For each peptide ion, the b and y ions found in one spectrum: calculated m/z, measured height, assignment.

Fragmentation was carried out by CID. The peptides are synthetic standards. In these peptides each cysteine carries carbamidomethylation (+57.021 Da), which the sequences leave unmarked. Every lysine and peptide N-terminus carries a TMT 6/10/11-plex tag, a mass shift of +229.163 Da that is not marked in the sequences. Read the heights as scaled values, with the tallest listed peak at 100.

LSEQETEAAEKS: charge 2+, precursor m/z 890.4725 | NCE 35
343.254 16 b1
430.286 9 b2
432.237 2 y6++
463.308 18 y2
482.761 2 y7++
559.329 29 b3
592.350 16 y3
611.312 2 y9++
663.387 24 y4
675.833 5 y10++
687.387 33 b4
719.349 4 y11++
734.425 53 y5
816.430 78 b5
837.951 100 b11++
863.467 29 y6
917.478 7 b6
964.515 36 y7
1046.520 24 b7
1093.557 22 y8
1117.557 22 b8
1188.595 16 b9
1221.616 18 y9
1317.637 25 b10
1350.659 9 y10
1437.691 22 y11

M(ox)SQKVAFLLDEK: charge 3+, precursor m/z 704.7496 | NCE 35
376.276 17 y1
505.318 100 y2
524.815 25 b5++
560.333 25 b6++
620.345 58 y3
633.868 58 b7++
690.410 33 b8++
733.429 50 y4
746.952 33 b9++
804.465 67 b10++
846.513 33 y5
868.987 58 b11++
993.582 25 y6
1064.619 17 y7

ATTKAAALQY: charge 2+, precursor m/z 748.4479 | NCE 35
301.207 2 b1
402.255 1 b2
466.302 7 b5++
501.821 21 b6++
503.303 3 b3
537.340 43 b7++
593.882 49 b8++
636.335 3 y6
657.911 100 b9++
860.561 2 b4
931.598 3 b5
993.593 2 y7
1002.635 5 b6
1073.672 6 b7
1094.641 2 y8
1186.756 8 b8
1195.688 3 y9

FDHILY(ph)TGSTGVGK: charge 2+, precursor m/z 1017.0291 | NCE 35
376.276 89 y1
377.239 25 b1
417.748 3 y7++
433.297 42 y2
468.272 3 y8++
492.266 100 b2
532.366 14 y3
589.387 24 y4
600.289 7 b7++
628.799 10 b8++
629.324 50 b3
646.328 7 y10++
672.315 19 b9++
690.435 26 y5
702.870 11 y11++
722.839 5 b10++
742.409 55 b4
751.350 2 b11++
771.400 27 y12++
777.467 31 y6
800.884 27 b12++
828.913 10 y13++
834.488 35 y7
855.493 41 b5
935.536 83 y8
1098.522 28 b6
1178.566 23 y9
1199.570 12 b7
1256.591 8 b8
1291.650 61 y10
1343.623 7 b9
1404.734 20 y11
1444.671 18 b10
1501.693 2 b11
1541.793 77 y12
1600.761 24 b12
1656.820 16 y13
1657.782 28 b13

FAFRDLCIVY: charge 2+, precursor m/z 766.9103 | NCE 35
281.150 1 y2
377.239 3 b1
433.740 15 b5++
448.276 3 b2
490.282 2 b6++
570.297 38 b7++
595.344 3 b3
626.839 40 b8++
667.348 2 y5
676.373 100 b9++
751.445 1 b4
866.472 9 b5
938.476 1 y7
979.556 2 b6
1085.545 3 y8
1139.587 4 b7
1156.582 6 y9
1252.671 8 b8
1351.739 2 b9

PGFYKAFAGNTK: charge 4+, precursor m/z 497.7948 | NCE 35
239.165 4 y2++
327.223 1 b1
360.216 7 y5++
376.276 78 y1
384.244 6 b2
432.268 16 y8+++
433.750 10 y6++
469.269 9 y7++
477.323 96 y2
486.622 9 y9+++
526.321 42 b5++
531.313 4 b3
535.645 10 y10+++
554.652 7 y11+++
561.839 75 b6++
591.366 39 y3
635.373 46 b7++
647.898 30 y8++
648.388 100 y4
670.892 52 b8++
694.376 7 b4
699.403 35 b9++
719.425 67 y5
756.424 26 b10++
866.493 19 y6
937.530 6 y7